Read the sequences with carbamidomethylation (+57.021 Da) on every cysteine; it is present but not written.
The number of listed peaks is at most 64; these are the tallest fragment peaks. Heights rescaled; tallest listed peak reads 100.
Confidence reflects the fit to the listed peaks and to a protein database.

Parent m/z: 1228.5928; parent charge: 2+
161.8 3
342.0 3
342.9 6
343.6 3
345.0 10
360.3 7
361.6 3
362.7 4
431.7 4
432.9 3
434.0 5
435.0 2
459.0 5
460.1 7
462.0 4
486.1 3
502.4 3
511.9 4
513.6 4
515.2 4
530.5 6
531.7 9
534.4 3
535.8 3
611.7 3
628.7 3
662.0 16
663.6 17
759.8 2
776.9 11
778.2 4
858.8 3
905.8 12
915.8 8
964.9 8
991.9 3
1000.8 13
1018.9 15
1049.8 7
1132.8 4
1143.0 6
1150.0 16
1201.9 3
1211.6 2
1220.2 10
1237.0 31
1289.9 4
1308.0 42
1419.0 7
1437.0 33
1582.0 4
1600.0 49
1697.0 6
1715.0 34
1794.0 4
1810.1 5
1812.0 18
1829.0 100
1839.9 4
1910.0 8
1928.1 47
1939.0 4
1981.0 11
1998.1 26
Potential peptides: {"ATWVAVNDYEAGM[Oxidation]LEEKTGLSR": "probable"}
Mods: oxidation on M13
Molecular formula: C106H166N28O37S
Intensity explained: 62%
Backbone bonds with an ion: 9 of 21
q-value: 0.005
What each peak is: y11 at 1237.0, y12 at 1308.0, y13 at 1437.0, y14 at 1600.0, y15 at 1715.0, y16 at 1829.0, y17 at 1928.1, y17++ at 964.9, y19++ at 1049.8, y20++ at 1143.0, b6 at 628.7, b10 at 1150.0, y12-H2O at 1289.9, y13-H2O at 1419.0, y14-H2O at 1582.0, y15-H2O at 1697.0, y16-NH3 at 1812.0, y17-H2O at 1910.0, y18-H2O at 1981.0, b10-NH3 at 1132.8

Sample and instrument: Recorded for this sample: run type: fraction series; organism: Candidatus Nanohaloarchaeum antarcticus with Halorubrum lacusprofundi (enrichment co-culture); material: cells (whole cell protein extract); extract: SDS-PAGE gel slice, in-gel trypsin digest; fraction: gel slice below 52 kDa. Protein digestion was performed with trypsin. Spectrometer: Orbitrap Fusion Lumos. Fragment masses are of low resolution, good to about 0.5 m/z.